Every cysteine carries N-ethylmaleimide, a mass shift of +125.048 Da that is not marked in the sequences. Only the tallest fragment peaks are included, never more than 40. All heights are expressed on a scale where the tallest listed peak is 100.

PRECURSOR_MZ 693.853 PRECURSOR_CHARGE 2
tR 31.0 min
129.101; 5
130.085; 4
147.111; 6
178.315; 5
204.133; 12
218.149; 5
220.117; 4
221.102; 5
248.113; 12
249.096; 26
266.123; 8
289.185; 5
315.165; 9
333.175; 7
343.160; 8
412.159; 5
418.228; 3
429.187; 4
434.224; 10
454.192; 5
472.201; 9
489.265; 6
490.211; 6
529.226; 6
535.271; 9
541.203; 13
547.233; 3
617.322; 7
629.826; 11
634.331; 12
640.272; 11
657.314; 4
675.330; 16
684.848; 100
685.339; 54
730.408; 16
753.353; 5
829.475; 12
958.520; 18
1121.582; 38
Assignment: QHYEVLQAEAAK (very high)
PTMs: none
Molecular formula: C61H95N17O20
Monoisotopic mass: 1385.6939 Da
Matched intensity: 76%
Interpreted peaks:
ion	m/z
y1	147.111
y2	218.149
y3	289.185
y4	418.228
y5	489.265
y6	617.322
y7	730.408
y8	829.475
y9	958.520
y10	1121.582
y11²⁺	629.826
b2	266.123
b3	429.187
y1-H2O	129.101
y1-NH3	130.085
b2-H2O	248.113
b2-NH3	249.096
b3-NH3	412.159
b4-NH3	541.203
b5-NH3	640.272
b6-NH3	753.353
parent-H2O²⁺	684.848
parent-NH3²⁺	685.339
internal-AEAA	343.160

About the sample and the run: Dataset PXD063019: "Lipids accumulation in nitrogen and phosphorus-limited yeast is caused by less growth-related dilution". Organisms in this study: Yarrowia lipolytica and Rhodotorula toruloides. Conditions of this sample: strain: IFO0880; material: cells; method: label-free data-dependent acquisition, Orbitrap Fusion Lumos. enzyme=trypsin. The method of fragmentation was HCD.